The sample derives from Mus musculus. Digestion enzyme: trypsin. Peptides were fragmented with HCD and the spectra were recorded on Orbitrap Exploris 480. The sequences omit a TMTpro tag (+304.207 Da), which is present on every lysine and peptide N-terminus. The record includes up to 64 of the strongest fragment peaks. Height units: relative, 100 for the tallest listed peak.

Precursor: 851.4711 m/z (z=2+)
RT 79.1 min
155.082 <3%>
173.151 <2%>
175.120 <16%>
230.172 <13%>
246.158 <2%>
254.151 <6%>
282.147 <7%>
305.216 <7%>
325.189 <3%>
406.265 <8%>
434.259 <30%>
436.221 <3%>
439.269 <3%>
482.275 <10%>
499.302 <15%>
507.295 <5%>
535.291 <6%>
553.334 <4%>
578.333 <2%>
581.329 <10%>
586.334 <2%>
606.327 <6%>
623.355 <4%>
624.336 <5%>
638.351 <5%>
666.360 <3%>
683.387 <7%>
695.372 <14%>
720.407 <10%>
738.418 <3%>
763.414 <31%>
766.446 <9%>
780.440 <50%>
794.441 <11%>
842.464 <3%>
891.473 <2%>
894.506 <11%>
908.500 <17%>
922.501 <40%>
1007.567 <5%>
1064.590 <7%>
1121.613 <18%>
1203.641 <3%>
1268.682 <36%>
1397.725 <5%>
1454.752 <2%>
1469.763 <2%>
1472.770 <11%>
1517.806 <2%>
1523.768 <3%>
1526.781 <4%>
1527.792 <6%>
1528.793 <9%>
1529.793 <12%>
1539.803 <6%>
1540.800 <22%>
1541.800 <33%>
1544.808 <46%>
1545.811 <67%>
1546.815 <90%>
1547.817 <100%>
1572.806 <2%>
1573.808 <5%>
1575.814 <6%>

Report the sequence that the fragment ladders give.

Converting the precursor at m/z 851.4711 (2+) to neutral mass gives 1700.928 Da.

y series read C-terminus first; origin at water plus a proton (19.018):
y1 175.120: +156.102 = R
y2 246.158: +71.038 = A
y ion 499.302: +253.144 = maybe P + R; order not shown
y ion 586.334: +87.032 = S
y ion 683.387: +97.053 = P
y ion 780.440: +97.053 = P
y ion 908.500: +128.060 = maybe Q, or A + G; order not shown
y ion 1007.567: +99.067 = V
y ion 1064.590: +57.023 = G
y ion 1121.613: +57.023 = G
y ion 1268.682: +147.069 = F
Subtracting the last y ion from MH+: 433.25 = E with the terminal +304.21

The b ladder begins at 1.007 (a proton) and is read from the N-terminus:
b1 434.259: +433.252 = E with the terminal +304.21
b2 581.329: +147.070 = F
b3 638.351: +57.022 = G
b4 695.372: +57.021 = G
b5 794.441: +99.069 = V
b ion 922.501: +128.060 = maybe Q, or A + G; order not shown
b ion 1203.641: +281.140 = a gap, not read here

Together the steps give EFGGV[gap 128.060]PPS[gap 253.144]AR, with each open stretch written as its mass.

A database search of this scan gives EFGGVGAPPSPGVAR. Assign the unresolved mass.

128.060: GA, 128.059 by calculation
253.144: PGV, 253.143 by calculation
The peptide's calculated mass is 1700.917 Da.

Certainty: near certain
Fragment assignments:
* 175.120 = y1+
* 246.158 = y2+
* 499.302 = y5+
* 586.334 = y6+
* 683.387 = y7+
* 780.440 = y8+
* 908.500 = y10+
* 1007.567 = y11+
* 1064.590 = y12+
* 1121.613 = y13+
* 1268.682 = y14+
* 434.259 = b1+
* 581.329 = b2+
* 638.351 = b3+
* 695.372 = b4+
* 794.441 = b5+
* 922.501 = b7+
* 1203.641 = b10+
* 482.275 = y5-NH3+
* 666.360 = y7-NH3+
* 763.414 = y8-NH3+
* 891.473 = y10-NH3+
* 406.265 = a1+
* 553.334 = a2+
* 766.446 = a5+
* 894.506 = a7+
* 842.464 = p-H2O++
* 254.151 = int PGV
* 282.147 = int PPS
* 325.189 = int VGAP
* 436.221 = int PPSPG
* 535.291 = int PPSPGV
* 305.216 = cleaved tag